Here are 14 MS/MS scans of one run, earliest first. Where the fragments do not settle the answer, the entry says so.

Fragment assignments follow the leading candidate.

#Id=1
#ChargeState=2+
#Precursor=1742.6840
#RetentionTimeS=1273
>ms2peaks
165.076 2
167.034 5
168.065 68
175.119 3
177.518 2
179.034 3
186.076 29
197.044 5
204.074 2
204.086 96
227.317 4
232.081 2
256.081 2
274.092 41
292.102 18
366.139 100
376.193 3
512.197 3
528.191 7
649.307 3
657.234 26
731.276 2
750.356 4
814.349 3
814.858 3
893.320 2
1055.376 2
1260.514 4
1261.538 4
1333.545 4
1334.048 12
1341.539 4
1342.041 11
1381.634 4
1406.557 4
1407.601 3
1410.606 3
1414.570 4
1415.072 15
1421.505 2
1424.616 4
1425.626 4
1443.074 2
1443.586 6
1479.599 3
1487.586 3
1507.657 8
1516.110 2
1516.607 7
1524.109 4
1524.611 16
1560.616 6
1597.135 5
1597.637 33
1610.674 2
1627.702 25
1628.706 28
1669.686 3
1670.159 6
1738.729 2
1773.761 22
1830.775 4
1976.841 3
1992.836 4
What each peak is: y1 +R 175.119 | y3 +NS 376.193 | y5 +C[+57.0215]I 649.307 | y6 +T 750.356 | HexNAc-2H2O 168.065 | HexNAc-H2O 186.076 | HexNAc 204.086 | NeuAc-H2O 274.092 | NeuAc 292.102 | HexHexNAc 366.139 | HexHexNAcFuc 512.197 | Hex2HexNAc 528.191 | HexHexNAcNeuAc 657.234 | Y1++ 814.349 | Y0 1424.616 | Y1 1627.702 | Y1+Fuc 1773.761 | Y2 1830.775 | Y2+Fuc 1976.841 | Y3 1992.836 | Y1++ isotope 814.858 | Y0 isotope 1425.626 | Y1 isotope 1628.706
Rank 1: MDGASN[+2059.7349]VTC[+57.0215]INSR, high, 90%

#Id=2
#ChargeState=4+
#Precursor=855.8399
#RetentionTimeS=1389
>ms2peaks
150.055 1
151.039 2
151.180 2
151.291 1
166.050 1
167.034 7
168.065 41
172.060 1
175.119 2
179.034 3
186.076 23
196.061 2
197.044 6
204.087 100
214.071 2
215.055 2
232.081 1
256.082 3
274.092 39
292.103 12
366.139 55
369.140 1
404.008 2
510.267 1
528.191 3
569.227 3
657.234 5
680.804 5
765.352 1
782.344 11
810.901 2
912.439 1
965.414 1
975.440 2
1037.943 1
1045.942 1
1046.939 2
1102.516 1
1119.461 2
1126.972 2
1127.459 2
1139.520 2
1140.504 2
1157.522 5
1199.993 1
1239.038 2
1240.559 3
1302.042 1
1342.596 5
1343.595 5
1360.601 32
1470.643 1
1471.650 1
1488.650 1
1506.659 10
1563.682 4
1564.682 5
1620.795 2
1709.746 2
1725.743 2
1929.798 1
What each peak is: y1 +R 175.119 | y4 +STF 510.267 | b3-H2O 369.140 | b8-H2O 965.414 | HexNAc-2H2O 168.065 | HexNAc-H2O 186.076 | HexNAc 204.087 | NeuAc-H2O 274.092 | NeuAc 292.103 | HexHexNAc 366.139 | Hex2HexNAc 528.191 | HexHexNAcNeuAc 657.234 | Y1++ 680.804 | Y2++ 782.344 | Y0 1157.522 | Y1 1360.601 | Y1+Fuc 1506.659 | Y2 1563.682 | Y2+Fuc 1709.746 | Y3 1725.743 | Y2 isotope 1564.682
Rank 1: EEQFN[+2262.8143]STFR, high, 90%

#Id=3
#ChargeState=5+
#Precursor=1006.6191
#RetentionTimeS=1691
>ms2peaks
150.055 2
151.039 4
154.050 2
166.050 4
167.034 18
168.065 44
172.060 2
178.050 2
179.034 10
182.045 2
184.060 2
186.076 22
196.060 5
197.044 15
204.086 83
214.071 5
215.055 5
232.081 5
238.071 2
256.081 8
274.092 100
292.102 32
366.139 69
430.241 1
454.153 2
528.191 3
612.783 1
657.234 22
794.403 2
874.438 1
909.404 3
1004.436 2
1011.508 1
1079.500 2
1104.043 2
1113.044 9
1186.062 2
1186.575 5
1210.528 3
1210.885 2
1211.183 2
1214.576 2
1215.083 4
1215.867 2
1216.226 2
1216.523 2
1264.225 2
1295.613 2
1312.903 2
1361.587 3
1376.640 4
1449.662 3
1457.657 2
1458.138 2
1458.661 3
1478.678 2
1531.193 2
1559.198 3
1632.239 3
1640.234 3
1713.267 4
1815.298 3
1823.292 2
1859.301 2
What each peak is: -
Rank 1: unidentified

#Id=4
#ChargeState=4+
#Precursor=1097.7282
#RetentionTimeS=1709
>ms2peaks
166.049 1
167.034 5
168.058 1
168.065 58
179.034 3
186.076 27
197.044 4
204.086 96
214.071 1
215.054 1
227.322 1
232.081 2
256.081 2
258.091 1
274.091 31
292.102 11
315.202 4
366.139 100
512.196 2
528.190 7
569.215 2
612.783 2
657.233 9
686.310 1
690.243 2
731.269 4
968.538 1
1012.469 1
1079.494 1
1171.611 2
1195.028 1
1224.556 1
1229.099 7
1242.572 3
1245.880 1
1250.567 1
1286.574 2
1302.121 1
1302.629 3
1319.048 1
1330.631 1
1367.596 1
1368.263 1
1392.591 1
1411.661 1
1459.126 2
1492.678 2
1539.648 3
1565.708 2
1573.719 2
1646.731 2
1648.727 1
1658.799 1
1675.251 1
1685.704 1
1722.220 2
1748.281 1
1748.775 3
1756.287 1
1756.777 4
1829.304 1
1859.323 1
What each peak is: -
Rank 1: unidentified

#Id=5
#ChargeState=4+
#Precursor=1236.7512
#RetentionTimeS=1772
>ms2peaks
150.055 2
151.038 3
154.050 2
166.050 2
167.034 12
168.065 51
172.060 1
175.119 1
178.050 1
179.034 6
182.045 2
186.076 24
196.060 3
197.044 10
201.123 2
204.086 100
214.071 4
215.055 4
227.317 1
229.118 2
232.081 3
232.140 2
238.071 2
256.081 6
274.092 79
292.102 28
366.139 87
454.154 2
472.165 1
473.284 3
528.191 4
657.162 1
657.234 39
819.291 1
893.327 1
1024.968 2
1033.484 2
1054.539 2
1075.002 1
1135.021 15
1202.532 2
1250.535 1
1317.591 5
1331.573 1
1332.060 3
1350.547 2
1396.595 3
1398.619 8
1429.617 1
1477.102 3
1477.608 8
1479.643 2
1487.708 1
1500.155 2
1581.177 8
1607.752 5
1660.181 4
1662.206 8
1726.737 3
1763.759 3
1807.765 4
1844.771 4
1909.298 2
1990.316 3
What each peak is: y1 +R 175.119 | y2 +G 232.140 | y4 +LQ 473.284 | y10 1054.539 | b2 +DI 229.118 | a2 201.123 | HexNAc-2H2O 168.065 | HexNAc-H2O 186.076 | HexNAc 204.086 | NeuAc-H2O 274.092 | NeuAc 292.102 | HexHexNAc 366.139 | Hex2HexNAc 528.191 | HexHexNAcNeuAc 657.234 | Y0++ 1033.484 | Y1++ 1135.021 | Y3++ 1317.591 | Y4++ 1398.619 | Y5++ 1479.643
Rank 1: DIVEYYNDSNGSHVLQGR plus an N-glycan near 2878 Da; its composition is open, high, 90%

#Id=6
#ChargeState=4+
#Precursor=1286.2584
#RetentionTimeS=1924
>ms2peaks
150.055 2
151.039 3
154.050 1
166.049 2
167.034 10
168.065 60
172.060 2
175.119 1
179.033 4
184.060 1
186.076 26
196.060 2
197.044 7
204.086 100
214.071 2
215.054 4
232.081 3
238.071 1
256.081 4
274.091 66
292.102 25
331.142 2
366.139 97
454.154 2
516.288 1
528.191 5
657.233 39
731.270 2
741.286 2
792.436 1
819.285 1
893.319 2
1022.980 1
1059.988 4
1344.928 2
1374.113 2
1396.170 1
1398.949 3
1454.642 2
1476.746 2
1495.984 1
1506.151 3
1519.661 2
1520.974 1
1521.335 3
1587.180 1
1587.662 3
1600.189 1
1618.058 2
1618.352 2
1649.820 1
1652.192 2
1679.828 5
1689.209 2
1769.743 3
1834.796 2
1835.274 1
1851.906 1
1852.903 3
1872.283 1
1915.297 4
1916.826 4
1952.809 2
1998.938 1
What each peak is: -
Rank 1: no confident match

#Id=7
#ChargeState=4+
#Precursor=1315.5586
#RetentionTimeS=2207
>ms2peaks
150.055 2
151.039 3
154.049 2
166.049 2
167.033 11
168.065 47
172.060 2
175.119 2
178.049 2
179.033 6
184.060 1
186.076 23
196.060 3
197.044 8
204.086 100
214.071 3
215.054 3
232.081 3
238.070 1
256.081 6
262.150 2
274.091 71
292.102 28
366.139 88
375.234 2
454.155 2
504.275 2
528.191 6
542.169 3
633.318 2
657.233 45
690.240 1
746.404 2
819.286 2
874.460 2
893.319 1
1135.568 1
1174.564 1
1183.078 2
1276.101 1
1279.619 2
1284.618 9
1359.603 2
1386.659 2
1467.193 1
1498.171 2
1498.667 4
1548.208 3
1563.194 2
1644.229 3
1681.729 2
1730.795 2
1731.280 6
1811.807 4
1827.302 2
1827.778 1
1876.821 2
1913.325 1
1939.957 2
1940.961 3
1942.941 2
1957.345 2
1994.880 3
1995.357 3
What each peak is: y1 +R 175.119 | y2 +S 262.150 | y3 +I 375.234 | y4 +E 504.275 | y5 +E 633.318 | y6 +L 746.404 | y7 +Q 874.460 | y9 +NF 1135.568 | y11 +GS 1279.619 | HexNAc-2H2O 168.065 | HexNAc-H2O 186.076 | HexNAc 204.086 | NeuAc-H2O 274.091 | NeuAc 292.102 | HexHexNAc 366.139 | Hex2HexNAc 528.191 | HexHexNAcNeuAc 657.233 | Y0++ 1183.078 | Y1++ 1284.618 | Y3++ 1467.193 | Y4++ 1548.208
Rank 1: AALAAFNAQNNGSNFQLEEISR carrying about 2894 Da of N-glycan of unsettled composition, high, 90%

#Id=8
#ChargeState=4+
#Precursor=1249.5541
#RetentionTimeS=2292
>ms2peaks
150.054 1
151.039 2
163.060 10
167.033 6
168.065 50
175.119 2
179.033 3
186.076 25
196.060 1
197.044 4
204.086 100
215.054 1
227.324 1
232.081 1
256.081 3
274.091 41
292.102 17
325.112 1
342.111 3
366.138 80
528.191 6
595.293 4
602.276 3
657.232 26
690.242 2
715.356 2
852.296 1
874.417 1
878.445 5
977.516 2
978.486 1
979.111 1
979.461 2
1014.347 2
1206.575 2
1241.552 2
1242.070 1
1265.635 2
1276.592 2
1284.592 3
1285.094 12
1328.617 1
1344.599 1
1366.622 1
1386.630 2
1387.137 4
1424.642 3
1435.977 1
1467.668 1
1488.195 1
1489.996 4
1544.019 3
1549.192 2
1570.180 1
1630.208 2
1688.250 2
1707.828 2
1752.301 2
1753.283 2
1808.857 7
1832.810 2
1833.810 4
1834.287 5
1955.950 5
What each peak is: -
Rank 1: no reliable match

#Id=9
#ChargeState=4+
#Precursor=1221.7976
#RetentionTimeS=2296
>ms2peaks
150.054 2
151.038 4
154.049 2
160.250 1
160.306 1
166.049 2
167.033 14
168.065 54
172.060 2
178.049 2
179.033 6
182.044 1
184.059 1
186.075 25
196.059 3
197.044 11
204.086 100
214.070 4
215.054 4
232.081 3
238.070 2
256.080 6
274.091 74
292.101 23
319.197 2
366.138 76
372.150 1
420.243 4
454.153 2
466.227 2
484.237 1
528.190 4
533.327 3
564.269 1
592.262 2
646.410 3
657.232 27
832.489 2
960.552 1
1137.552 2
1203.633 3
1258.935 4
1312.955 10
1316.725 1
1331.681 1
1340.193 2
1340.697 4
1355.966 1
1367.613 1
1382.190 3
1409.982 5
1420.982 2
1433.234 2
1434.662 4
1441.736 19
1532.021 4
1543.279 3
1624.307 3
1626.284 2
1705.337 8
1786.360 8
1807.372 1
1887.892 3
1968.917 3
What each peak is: y3 +TAK 319.197 | y4 +T 420.243 | y5 +L 533.327 | y6 +L 646.410 | y7 +W 832.489 | y8 +Q 960.552 | y10 +NE 1203.633 | y11 +I 1316.725 | b5 592.262 | a5 564.269 | HexNAc-2H2O 168.065 | HexNAc-H2O 186.075 | HexNAc 204.086 | NeuAc-H2O 274.091 | NeuAc 292.101 | HexHexNAc 366.138 | Hex2HexNAc 528.190 | HexHexNAcNeuAc 657.232 | Y0++ 1340.193 | Y1++ 1441.736 | Y2++ 1543.279 | Y3++ 1624.307 | Y4++ 1705.337 | Y5++ 1786.360 | int(NEQ) 372.150 | Y0++ isotope 1340.697
Rank 1: MVSHHN[+2204.7724]LTTGATLINEQWLLTTAK, high, 90%

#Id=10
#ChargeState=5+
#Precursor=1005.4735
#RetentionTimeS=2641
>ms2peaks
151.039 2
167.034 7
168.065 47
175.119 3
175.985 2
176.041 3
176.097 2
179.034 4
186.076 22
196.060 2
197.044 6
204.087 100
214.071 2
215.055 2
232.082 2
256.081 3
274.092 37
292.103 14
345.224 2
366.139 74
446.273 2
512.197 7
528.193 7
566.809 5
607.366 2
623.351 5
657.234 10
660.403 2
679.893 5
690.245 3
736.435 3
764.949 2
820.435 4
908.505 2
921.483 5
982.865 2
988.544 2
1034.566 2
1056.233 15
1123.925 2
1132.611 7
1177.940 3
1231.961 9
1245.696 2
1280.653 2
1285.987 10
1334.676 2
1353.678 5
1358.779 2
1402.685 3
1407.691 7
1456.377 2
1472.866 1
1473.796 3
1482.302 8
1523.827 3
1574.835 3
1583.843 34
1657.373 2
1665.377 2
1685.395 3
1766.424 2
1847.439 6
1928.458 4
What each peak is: y1 +R 175.119 | y3 +GL 345.224 | y4 +T 446.273 | y6 +TL 660.403 | y7 +C[+57.0215] 820.435 | y8 +T 921.483 | y9 +L 1034.566 | b5 607.366 | b10 1132.611 | b10++ 566.809 | b11 +L 1245.696 | b11++ 623.351 | b12 +L 1358.779 | b12++ 679.893 | b13++ +L 736.435 | b14++ +G 764.949 | b17++ +SEA 908.505 | HexNAc-2H2O 168.065 | HexNAc-H2O 186.076 | HexNAc 204.087 | NeuAc-H2O 274.092 | NeuAc 292.103 | HexHexNAc 366.139 | HexHexNAcFuc 512.197 | Hex2HexNAc 528.193 | HexHexNAcNeuAc 657.234 | Y0+++ 988.544 | Y1+++ 1056.233 | Y2+++ 1123.925 | Y3+++ 1177.940 | Y4+++ 1231.961 | Y5+++ 1285.987 | Y0++ 1482.302 | Y1++ 1583.843 | Y2++ 1685.395 | Y3++ 1766.424 | Y4++ 1847.439 | Y5++ 1928.458
Rank 1: LSLHRPALEDLLLGSEAN[+2059.7349]LTC[+57.0215]TLTGLR, high, 90%

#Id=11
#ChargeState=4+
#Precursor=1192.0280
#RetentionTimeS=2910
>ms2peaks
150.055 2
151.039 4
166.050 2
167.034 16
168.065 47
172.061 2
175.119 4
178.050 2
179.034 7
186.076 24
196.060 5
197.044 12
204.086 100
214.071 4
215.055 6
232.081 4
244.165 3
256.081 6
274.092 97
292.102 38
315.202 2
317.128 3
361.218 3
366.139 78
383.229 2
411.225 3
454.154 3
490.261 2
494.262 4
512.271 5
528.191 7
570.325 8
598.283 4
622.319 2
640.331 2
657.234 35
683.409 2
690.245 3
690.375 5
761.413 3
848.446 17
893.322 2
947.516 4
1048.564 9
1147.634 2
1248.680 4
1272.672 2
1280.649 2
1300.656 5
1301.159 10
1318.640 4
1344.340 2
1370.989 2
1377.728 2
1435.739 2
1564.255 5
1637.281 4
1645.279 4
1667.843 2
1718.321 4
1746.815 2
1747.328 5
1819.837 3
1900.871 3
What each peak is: y1 +R 175.119 | y3 +SV 361.218 | y4 +E 490.261 | y6 +SL 690.375 | y7 +A 761.413 | y8 +S 848.446 | y9 +V 947.516 | y10 +T 1048.564 | y11 +V 1147.634 | y12 +T 1248.680 | y13 +E 1377.728 | b3 +GC[+57.0215]V 317.128 | HexNAc-2H2O 168.065 | HexNAc-H2O 186.076 | HexNAc 204.086 | NeuAc-H2O 274.092 | NeuAc 292.102 | HexHexNAc 366.139 | Hex2HexNAc 528.191 | HexHexNAcNeuAc 657.234 | Y1++ 1300.656 | Y4++ 1564.255 | Y5++ 1645.279 | Y1++ isotope 1301.159
Rank 1: GC[+57.0215]VLLSYLNETVTVSASLESVR, glycosylated (about 2368 Da of glycan, composition uncertain), high, 90%

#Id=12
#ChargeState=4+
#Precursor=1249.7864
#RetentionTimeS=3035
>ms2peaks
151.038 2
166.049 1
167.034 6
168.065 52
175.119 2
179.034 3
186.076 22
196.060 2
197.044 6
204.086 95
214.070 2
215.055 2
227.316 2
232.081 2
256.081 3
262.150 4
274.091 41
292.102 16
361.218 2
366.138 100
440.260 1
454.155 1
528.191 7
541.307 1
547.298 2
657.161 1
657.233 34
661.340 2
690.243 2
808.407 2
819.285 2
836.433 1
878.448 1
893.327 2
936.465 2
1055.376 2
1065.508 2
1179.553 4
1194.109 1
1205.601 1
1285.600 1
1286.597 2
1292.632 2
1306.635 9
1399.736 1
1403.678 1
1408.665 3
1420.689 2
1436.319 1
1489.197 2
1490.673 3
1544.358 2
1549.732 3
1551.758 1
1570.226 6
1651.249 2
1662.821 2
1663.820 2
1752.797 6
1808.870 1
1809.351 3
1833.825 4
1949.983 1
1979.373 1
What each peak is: -
Rank 1: no reliable match

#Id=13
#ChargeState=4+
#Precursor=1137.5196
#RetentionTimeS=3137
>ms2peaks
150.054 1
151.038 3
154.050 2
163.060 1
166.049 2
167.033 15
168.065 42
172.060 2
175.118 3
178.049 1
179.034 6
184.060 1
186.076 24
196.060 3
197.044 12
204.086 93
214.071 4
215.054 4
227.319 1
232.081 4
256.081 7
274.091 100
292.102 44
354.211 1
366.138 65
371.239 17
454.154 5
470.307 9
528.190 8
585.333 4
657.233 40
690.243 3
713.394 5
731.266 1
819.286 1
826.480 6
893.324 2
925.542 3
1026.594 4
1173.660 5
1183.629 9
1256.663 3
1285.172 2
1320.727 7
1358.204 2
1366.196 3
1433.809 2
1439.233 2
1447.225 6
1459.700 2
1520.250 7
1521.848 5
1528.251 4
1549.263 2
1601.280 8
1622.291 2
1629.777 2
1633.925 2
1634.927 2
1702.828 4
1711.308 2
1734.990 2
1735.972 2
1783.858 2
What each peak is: y1 +R 175.118 | y3 +PV 371.239 | y4 +V 470.307 | y5 +D 585.333 | y6 +Q 713.394 | y7 +L 826.480 | y8 +V 925.542 | y9 +T 1026.594 | y10 +F 1173.660 | y11 +F 1320.727 | y12 +L 1433.809 | y14 +LS 1633.925 | y3-NH3 354.211 | HexNAc-2H2O 168.065 | HexNAc-H2O 186.076 | HexNAc 204.086 | NeuAc-H2O 274.091 | NeuAc 292.102 | HexHexNAc 366.138 | Hex2HexNAc 528.190 | HexHexNAcNeuAc 657.233 | Y1++ 1183.629 | Y1+Fuc++ 1256.663 | Y2++ 1285.172 | Y2+Fuc++ 1358.204 | Y3++ 1366.196 | Y4++ 1447.225 | Y5++ 1528.251 | y14 isotope 1634.927
Rank 1: VSNQTLSLFFTVLQDVPVR, glycosylated (about 2384 Da of glycan, composition uncertain), high, 90%

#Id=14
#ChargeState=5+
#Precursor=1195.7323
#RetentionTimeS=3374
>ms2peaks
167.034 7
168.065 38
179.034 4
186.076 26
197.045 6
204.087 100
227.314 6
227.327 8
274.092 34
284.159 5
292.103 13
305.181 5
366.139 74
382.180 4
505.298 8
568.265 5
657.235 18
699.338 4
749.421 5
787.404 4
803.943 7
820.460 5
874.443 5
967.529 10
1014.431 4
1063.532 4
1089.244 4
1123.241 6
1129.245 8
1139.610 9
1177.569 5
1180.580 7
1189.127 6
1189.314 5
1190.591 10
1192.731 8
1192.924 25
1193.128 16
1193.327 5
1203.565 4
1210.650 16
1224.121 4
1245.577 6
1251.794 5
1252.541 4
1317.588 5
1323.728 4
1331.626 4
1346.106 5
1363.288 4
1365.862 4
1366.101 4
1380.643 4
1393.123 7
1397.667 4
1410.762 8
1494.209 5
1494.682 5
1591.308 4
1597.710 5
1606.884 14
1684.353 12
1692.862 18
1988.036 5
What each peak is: y3 +GTK 305.181 | y5 +SL 505.298 | y7 +ML 749.421 | y8 +A 820.460 | y9 +F 967.529 | y11 +TA 1139.610 | y12 +A 1210.650 | y13 +I 1323.728 | y14 +S 1410.762 | y16 +PV 1606.884 | y16++ 803.943 | y19 +FFS 1988.036 | y23-H2O++ 1193.128 | b11-NH3 1177.569 | b20-H2O++ 1063.532 | HexNAc-2H2O 168.065 | HexNAc-H2O 186.076 | HexNAc 204.087 | HexHexNAc 366.139 | Y0++ 1591.308 | Y1++ 1692.862 | int(SPV) 284.159
Rank 1: QLAHQSNSTNIFFSPVSIATAFAMLSLGTK with an N-glycan of about 2791 Da, composition not settled, taking the precursor as the M+2 isotope peak, high, 90%

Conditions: Tissue samples come in paired C and N pieces from nine donors (G2–G10), possibly cancer and adjacent normal tissue. Plasma and RB samples were processed in triplicate with additional pretreatment variants (SMSC, RPR). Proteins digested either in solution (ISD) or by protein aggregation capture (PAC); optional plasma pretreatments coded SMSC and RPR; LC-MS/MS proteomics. The enzyme used for digestion was trypsin. Ions fragmented via HCD.